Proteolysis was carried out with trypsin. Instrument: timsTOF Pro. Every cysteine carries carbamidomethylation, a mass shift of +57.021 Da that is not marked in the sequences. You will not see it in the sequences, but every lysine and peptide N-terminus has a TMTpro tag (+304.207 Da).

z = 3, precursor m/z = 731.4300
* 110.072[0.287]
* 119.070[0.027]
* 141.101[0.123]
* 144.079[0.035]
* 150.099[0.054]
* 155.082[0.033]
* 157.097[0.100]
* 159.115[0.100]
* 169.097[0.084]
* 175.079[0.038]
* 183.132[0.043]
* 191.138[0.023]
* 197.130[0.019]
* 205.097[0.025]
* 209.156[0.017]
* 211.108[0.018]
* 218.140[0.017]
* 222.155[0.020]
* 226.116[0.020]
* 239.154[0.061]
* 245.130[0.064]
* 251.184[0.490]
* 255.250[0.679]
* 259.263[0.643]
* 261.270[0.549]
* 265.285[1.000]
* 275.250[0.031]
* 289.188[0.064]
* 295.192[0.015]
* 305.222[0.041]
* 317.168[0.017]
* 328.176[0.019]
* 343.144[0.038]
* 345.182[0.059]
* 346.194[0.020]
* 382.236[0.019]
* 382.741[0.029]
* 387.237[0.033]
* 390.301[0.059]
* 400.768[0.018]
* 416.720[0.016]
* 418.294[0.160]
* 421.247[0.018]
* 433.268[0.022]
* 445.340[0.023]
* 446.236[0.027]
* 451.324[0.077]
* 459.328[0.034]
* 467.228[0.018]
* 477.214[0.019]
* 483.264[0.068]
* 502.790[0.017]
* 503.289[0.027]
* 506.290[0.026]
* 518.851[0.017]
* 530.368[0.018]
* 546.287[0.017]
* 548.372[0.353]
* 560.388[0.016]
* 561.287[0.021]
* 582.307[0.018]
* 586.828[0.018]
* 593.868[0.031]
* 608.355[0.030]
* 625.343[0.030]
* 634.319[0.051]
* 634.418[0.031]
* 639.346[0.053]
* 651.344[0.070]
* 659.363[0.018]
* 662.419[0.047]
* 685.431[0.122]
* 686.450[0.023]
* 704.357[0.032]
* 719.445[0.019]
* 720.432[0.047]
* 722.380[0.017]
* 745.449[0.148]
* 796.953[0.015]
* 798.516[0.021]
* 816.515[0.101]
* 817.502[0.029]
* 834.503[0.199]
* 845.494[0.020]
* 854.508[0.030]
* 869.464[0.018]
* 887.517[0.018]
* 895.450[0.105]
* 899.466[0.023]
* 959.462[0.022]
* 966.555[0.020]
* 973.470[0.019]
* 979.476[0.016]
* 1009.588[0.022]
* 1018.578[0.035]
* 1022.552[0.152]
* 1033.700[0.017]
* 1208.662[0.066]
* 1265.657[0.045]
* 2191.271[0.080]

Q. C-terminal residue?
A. It is lysine (K).

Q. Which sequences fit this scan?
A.
1. LPFTAMGVSSVIHPK (firm)

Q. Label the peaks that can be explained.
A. 110.072 = immonium H, 390.301 = a1, 418.294 = b1, 451.324 = y1, 548.372 = y2, 634.418 = a3, 662.419 = b3, 685.431 = y3, 745.449 = b4-H2O, 798.516 = y4, 834.503 = b5, 1208.662 = b9

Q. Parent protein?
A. Oxygen-dependent coproporphyrinogen-III oxidase, mitochondrial (Cpox, A0A8C2M310), residues 225 to 239 (not unique: other genes encoding it, 2).